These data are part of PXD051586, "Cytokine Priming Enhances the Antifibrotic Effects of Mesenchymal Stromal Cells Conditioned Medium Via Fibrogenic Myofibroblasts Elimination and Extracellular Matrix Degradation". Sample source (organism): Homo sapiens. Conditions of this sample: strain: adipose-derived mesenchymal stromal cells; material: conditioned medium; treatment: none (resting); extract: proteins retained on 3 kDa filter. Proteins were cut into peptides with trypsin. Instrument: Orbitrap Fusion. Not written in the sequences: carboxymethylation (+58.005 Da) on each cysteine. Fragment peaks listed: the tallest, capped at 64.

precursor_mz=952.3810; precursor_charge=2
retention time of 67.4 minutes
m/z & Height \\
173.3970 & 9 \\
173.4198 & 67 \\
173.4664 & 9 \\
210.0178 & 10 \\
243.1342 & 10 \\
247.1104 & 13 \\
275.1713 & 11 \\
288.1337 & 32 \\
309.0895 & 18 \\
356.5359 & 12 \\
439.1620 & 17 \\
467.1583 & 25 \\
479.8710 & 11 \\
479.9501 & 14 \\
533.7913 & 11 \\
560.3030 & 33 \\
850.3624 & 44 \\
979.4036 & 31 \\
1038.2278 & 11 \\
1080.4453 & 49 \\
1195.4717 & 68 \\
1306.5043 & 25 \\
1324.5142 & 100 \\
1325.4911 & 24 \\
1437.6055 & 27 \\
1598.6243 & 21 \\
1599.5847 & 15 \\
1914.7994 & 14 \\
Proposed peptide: ASFCLEDTECEGDIQK [secure]
Modifications: only the fixed ones; Molecular formula: C77H118N18O34S2; Error: -1.3 ppm; Share of listed intensity explained: 70%; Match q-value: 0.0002; From protein: Lysyl oxidase homolog 2 (LOXL2, Q9Y4K0); Location: 654-669; Protein's organism: Homo sapiens; Stretches of unproven order: A1-F3, C10-E11, G12-I14, Q15-K16
Peak labels: y_2+ 275.1713; y_5+ 560.3030; y_7+ 850.3624; y_8+ 979.4036; y_9+ 1080.4453; y_10+ 1195.4717; y_11+ 1324.5142; y_12+ 1437.6055; y_13+ 1598.6243; b_4+ 467.1583; y_11-H2O+ 1306.5043; b_3-H2O+ 288.1337; a_4+ 439.1620; internal LE 243.1342; internal FC 309.0895